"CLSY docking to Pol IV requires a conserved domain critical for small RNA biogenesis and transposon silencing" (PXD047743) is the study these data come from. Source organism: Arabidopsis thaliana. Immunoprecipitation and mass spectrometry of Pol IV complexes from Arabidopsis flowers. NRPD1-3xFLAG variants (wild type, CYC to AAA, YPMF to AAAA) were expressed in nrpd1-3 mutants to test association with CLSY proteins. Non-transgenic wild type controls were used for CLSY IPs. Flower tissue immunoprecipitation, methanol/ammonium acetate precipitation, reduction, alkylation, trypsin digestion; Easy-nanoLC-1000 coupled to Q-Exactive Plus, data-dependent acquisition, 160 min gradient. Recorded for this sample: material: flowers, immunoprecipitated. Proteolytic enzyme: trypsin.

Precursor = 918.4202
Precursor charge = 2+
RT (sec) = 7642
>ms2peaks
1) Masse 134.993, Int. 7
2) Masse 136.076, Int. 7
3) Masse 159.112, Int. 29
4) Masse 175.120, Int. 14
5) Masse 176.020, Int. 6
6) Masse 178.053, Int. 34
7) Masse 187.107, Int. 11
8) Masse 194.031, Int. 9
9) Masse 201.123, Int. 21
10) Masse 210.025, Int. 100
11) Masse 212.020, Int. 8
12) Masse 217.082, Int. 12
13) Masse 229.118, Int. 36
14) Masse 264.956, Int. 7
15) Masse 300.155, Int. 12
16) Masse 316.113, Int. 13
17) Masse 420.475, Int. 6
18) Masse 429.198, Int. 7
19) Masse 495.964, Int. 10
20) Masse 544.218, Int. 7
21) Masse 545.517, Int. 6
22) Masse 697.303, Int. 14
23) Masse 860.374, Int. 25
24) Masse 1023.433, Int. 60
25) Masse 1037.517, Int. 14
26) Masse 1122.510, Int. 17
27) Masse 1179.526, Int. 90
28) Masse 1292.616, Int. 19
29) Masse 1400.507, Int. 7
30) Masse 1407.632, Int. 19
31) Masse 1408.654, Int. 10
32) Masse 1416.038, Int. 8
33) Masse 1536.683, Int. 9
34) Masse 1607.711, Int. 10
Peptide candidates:
1. EVAEDHSSNVQGRHDR [0.90]
Monoisotopic mass: 1834.8306 Da; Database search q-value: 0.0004; Residues the ladder does not order: E1-V2, H6-D15
Peak identities: 175.120 is y1, 1292.616 is y11, 1407.632 is y12, 1536.683 is y13, 1607.711 is y14, 229.118 is b2, 300.155 is b3, 429.198 is b4, 544.218 is b5, 201.123 is a2, 316.113 is AED internal